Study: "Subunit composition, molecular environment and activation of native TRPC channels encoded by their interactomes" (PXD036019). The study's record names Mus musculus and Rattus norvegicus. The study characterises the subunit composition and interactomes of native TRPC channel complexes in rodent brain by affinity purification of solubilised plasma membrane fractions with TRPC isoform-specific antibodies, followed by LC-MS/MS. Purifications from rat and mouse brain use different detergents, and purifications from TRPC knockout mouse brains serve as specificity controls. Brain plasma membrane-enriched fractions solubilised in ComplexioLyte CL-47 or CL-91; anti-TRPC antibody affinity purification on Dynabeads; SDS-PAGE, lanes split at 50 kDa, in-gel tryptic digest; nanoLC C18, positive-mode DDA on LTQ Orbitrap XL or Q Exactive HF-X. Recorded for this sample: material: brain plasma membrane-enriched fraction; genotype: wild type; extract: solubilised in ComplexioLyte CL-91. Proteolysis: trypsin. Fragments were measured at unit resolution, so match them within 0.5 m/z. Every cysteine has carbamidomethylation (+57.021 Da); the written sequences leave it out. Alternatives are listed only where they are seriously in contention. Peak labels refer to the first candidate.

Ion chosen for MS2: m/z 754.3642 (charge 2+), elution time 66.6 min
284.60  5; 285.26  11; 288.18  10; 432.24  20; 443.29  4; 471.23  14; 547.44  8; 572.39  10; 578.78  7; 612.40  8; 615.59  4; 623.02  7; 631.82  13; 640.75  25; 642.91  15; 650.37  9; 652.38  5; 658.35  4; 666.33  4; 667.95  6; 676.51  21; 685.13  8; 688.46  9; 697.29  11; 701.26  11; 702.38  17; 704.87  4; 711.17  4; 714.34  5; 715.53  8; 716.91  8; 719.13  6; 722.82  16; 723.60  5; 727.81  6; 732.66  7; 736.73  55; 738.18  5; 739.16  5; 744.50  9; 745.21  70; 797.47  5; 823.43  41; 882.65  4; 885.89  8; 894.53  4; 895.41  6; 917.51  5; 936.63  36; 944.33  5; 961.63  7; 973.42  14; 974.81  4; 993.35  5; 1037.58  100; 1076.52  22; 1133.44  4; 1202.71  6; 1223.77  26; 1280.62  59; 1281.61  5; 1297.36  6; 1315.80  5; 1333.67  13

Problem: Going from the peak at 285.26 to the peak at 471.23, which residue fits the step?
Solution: The observed gap, 185.97, agrees with the residue mass of tryptophan (W), 186.08.

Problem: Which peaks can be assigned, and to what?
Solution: 288.18 (y2); 432.24 (y4); 547.44 (y5); 676.51 (y6); 823.43 (y7); 936.63 (y8); 1037.58 (y9); 1223.77 (y10); 612.40 (y10(2+)); 1280.62 (y11); 640.75 (y11(2+)); 697.29 (y12(2+)); 285.26 (b3); 471.23 (b4); 572.39 (b5); 961.63 (b8); 1076.52 (b9); 1133.44 (b10); 1333.67 (b12); 658.35 (y6-H2O); 631.82 (y11-H2O(2+)); 688.46 (y12-H2O(2+)); 1202.71 (b11-H2O); 1315.80 (b12-H2O); 443.29 (a4); 745.21 (prec-H2O(2+)); 1281.61 (y11 isotope)

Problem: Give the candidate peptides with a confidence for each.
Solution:
* NLGWTLM(ox)EDGSIR: 99%

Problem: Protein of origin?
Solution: Protein turtle homolog B (Igsf9b, E9PZ19, Mus musculus), residues 371 to 383 (other genes whose proteins hold it: 2).

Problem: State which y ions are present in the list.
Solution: y2, y4, y5, y6, y7, y8, y9, y10, y11 and y12.